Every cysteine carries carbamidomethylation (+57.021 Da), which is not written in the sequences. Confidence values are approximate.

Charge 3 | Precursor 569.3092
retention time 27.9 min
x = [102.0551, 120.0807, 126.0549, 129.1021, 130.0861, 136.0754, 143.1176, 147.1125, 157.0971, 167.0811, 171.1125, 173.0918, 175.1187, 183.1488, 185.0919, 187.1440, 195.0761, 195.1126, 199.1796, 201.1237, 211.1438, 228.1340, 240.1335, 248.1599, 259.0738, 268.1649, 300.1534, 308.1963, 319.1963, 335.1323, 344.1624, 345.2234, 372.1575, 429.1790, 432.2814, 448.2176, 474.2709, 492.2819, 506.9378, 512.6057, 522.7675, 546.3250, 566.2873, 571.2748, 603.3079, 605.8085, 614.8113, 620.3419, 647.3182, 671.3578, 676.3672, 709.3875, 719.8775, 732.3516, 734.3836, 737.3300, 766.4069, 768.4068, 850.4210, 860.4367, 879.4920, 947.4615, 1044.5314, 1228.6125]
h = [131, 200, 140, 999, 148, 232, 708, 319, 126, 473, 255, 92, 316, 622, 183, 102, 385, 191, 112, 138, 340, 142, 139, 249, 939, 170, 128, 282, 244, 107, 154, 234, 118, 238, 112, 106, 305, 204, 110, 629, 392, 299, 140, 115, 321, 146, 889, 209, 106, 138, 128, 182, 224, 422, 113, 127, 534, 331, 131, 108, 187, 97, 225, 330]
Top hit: AVPPLPSPSKEEEGLR [0.99]
Elemental formula: C75H124N20O25
Taxon: Homo sapiens
Precursor neutral mass: 1704.906 Da
Stretches of unproven order: A1-V2, P8-S9, G14-L15
Annotated peaks:
imm(E) 102.0551
a2+ 143.1176
b2+ 171.1125
y1+ 175.1187
b3+ 268.1649
internal EGL 300.1534
internal PPL 308.1963
y3+ 345.2234
y4+ 474.2709
internal PPLPS 492.2819
y14+++ 512.6057
y9++ 522.7675
y10++ 566.2873
internal PSKEE 571.2748
y5+ 603.3079
y11-H2O++ 605.8085
y11++ 614.8113
y12++ 671.3578
y13++ 719.8775
y6+ 732.3516
b15++ 766.4069
y14++ 768.4068
y7+ 860.4367
y9+ 1044.5314
y11+ 1228.6125

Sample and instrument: In terms of species, the sample is from Homo sapiens. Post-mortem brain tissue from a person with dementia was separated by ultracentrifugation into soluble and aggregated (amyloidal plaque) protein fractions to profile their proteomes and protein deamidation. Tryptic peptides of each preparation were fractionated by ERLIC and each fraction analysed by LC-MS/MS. Method used for fragmentation: HCD.